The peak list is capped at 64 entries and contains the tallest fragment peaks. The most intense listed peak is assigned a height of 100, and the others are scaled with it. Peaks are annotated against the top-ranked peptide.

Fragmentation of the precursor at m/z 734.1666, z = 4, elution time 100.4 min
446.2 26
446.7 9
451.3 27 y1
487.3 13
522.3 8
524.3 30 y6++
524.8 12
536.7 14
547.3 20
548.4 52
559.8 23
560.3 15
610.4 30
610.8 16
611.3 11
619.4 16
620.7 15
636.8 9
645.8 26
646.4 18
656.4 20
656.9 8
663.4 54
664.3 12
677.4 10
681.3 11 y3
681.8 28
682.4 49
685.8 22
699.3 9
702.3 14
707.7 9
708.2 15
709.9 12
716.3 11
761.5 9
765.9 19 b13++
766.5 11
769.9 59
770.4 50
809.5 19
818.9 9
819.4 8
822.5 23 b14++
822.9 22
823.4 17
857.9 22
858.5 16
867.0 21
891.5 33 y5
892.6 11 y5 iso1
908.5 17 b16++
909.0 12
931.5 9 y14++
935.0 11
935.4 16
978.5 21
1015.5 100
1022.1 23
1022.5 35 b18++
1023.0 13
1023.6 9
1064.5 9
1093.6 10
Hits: {"[TMTpro]-GIDAAVAAVSEELLATARPIDDK[TMTpro]": "99%"}
PTMs: a TMTpro tag on the N-terminus and a TMTpro tag on K23; Formula: C116[13C]14H219N29[15N]4O42; Theoretical neutral mass: 2932.6366 Da; Precursor mass error: +0.2 ppm; Explained intensity: 17%; Backbone bonds with an ion: 8 of 22; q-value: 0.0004; Organism: Streptomyces formicae; Measured neutral mass: 2932.637 Da; Stretches of unproven order: G1-V9, S10-L13, A15-T16, P19-I20

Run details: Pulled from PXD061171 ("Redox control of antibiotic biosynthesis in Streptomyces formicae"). Sample species: Streptomyces formicae. The sample: material: whole-cell biomass; medium: SFM agar; time: 5 days growth. Digestion was done with trypsin. Instrument: Orbitrap Eclipse; fragmentation: CID. Expect fragment mass errors of up to 0.5 m/z.